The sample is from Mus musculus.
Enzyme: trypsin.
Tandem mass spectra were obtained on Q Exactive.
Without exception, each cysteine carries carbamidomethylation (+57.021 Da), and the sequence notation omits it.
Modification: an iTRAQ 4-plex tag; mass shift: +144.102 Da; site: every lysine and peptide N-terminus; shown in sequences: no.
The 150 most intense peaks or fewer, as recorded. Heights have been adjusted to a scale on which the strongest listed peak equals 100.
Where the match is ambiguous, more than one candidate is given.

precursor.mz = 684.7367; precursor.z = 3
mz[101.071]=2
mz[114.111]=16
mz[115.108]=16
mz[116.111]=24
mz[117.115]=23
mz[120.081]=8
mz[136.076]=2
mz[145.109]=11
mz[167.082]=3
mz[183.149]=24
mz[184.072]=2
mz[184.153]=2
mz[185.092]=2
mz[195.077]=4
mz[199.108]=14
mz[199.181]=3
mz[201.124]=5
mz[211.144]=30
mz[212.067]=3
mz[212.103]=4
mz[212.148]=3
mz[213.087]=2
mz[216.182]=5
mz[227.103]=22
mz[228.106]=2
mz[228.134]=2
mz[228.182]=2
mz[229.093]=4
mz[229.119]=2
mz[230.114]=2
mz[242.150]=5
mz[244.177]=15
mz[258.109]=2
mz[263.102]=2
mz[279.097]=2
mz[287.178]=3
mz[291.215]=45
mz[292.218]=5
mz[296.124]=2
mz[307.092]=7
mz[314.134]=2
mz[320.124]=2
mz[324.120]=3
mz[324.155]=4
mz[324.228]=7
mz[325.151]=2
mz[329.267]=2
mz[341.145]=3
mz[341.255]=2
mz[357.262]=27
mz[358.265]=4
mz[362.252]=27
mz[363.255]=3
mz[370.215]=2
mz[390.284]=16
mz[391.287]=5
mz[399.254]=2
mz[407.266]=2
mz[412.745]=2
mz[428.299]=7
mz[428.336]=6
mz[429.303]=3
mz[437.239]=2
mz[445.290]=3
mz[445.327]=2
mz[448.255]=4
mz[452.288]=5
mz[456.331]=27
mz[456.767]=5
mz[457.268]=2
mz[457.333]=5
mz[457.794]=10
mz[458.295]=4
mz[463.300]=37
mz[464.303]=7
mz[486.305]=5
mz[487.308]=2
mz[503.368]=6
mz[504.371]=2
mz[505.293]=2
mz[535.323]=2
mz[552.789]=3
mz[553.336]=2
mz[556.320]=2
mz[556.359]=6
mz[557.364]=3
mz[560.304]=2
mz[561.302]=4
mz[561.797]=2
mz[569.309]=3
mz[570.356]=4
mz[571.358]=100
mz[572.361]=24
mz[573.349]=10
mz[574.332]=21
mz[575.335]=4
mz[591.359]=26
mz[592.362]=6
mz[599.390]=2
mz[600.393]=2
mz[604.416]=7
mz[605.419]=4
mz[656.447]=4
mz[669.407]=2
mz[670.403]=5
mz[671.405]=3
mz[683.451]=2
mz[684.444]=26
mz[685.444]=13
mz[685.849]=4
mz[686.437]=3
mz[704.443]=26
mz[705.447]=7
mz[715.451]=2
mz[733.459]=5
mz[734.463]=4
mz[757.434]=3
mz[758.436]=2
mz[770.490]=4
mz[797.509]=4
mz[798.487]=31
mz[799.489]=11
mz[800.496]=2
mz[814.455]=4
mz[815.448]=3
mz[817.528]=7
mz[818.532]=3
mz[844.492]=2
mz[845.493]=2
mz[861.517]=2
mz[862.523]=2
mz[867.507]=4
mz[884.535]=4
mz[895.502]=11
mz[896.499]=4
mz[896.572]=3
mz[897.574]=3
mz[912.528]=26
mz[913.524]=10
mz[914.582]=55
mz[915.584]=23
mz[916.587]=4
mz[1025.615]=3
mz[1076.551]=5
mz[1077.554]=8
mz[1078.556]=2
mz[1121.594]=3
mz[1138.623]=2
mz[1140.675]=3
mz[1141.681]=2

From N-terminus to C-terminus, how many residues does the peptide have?
16 residues in total.

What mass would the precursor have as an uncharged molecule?
A neutral mass of 2051.188 Da follows from (m/z − 1.00728) × 3.

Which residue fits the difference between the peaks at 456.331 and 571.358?
The observed gap, 115.027, agrees with the residue mass of aspartate (D), 115.027.

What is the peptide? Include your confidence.
* VLVDINNPEPLIQTAK (prob. 99%)

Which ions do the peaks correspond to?
571.358 -> b4, 914.582 -> y7, 291.215 -> y1, 463.300 -> y3, 798.487 -> b6, 211.144 -> int PL, 456.331 -> b3, 357.262 -> b2, 362.252 -> y2, 591.359 -> y4, 704.443 -> y5, 912.528 -> b7, 572.361 -> b4 iso1, 116.111 -> reporter ion, 183.149 -> int PL-CO, 915.584 -> y7 iso1, 117.115 -> reporter ion, 227.103 -> int PE, 574.332 -> y4-NH3, 115.108 -> reporter ion, 114.111 -> reporter ion, 244.177 -> b1, 199.108 -> int PE-CO, 799.489 -> b6 iso1, 145.109 -> intact tag, 895.502 -> b7-NH3, 913.524 -> b7 iso1, 573.349 -> y4-H2O, 457.794 -> y7++, 817.528 -> y6, 705.447 -> y5 iso1, 324.228 -> int PLI, 464.303 -> y3 iso1, 592.362 -> y4 iso1, 428.336 -> a3, 292.218 -> y1 iso1, 457.333 -> b3 iso1, 216.182 -> a1, 242.150 -> int IQ, 452.288 -> int PLIQ, 201.124 -> int DI-CO, 575.335 -> y4-NH3 iso1, 358.265 -> b2 iso1, 884.535 -> a7, 229.093 -> int NN, 458.295 -> y7++ iso1, 212.103 -> int NP, 896.499 -> b7-NH3 iso1, 324.155 -> int PEP, 916.587 -> y7 iso2, 770.490 -> a6, 341.145 -> int NPE, 1140.675 -> y9, 1025.615 -> y8-H2O, 896.572 -> y7-H2O, 363.255 -> y2 iso1, 686.437 -> y5-H2O, 287.178 -> y4-H2O++, 897.574 -> y7-H2O iso1, 212.148 -> int PL iso1, 445.290 -> y3-H2O, 1121.594 -> b9-NH3, 818.532 -> y6 iso1, 553.336 -> int PLIQT, 1138.623 -> b9, 184.153 -> int PL-CO iso1, 229.119 -> int DI, 800.496 -> b6 iso2, 437.239 -> int PEPL, 228.106 -> int PE iso1, 101.071 -> imm. Q, 329.267 -> a2, 230.114 -> int QT, 228.134 -> int IN, 1141.681 -> y9 iso1

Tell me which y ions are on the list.
y1, y2, y3, y4, y5, y6, y7 and y9.

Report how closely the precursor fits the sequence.
Theory gives m/z 684.7363; the error is then +0.6 ppm.